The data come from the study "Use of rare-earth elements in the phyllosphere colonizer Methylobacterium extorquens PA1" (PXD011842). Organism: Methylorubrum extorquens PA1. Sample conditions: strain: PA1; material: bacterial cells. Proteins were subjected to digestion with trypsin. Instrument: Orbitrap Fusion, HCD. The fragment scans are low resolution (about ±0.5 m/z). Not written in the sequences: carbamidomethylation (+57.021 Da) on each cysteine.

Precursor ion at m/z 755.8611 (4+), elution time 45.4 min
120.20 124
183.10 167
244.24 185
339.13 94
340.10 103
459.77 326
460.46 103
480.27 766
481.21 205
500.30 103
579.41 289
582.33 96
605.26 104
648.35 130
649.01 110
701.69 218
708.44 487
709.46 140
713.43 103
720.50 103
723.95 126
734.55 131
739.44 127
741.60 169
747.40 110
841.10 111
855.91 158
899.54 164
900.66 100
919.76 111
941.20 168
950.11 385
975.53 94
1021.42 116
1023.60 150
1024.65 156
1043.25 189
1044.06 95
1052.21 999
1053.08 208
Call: MSPHENPSVETRTESDTFGPIEVPAHR
Probability: 0.90
Mods: none; Molecular formula: C128H198N38O45S; Mass error: +2.0 ppm; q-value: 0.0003; Species: Methylorubrum extorquens
What each peak is: 120.20: immonium F, 459.77: y8++, 480.27: y4, 481.21: y4 M+1, 579.41: y5, 582.33: b5, 605.26: b11++, 708.44: y6, 709.46: y6 M+1, 713.43: y13++, 899.54: b16++, 941.20: b17-H2O++, 950.11: b17++, 975.53: y9, 1021.42: y18++, 1023.60: b18++, 1043.25: b19-H2O++, 1052.21: b19++